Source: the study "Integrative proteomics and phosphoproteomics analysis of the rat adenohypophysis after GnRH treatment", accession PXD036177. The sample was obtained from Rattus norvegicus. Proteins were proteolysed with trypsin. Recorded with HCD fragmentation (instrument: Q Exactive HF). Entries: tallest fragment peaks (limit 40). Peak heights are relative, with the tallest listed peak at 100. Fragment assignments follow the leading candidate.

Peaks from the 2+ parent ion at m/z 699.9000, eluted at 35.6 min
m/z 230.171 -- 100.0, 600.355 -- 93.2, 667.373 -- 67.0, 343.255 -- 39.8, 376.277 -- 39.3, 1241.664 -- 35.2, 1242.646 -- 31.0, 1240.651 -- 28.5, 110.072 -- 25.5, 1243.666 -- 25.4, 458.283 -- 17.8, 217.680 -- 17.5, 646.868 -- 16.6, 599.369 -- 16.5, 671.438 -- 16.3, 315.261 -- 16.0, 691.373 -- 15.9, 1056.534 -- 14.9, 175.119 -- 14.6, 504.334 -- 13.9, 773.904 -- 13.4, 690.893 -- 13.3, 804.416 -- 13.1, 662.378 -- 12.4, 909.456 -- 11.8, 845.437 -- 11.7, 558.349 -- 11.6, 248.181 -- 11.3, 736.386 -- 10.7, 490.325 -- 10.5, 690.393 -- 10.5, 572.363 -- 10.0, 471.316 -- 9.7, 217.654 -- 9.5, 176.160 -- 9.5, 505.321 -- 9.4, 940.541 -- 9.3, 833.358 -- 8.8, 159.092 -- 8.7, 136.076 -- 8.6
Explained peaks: 230.171 tag ion, 315.261 a1, 343.255 b1, 376.277 y1, 490.325 b2, 690.393 y4-NH3, 690.893 precursor-H2O++, 1056.534 y7
ID: (tmt)-LFSDETTK(tmt) (prob. 0.90)
PTMs: a TMT 6/10/11-plex tag on the N-terminus and a TMT 6/10/11-plex tag on K8; Molecular formula: C57[13C]8H105N11[15N]2O20; Calculated monoisotopic mass: 1397.7808 Da; Precursor error: +3.3 ppm; From protein: ATP-dependent RNA helicase (Ddx24, A0A8I6AFW4); Residues: 94-101; Species: Rattus norvegicus; Residues whose order the peaks leave open: S3-T7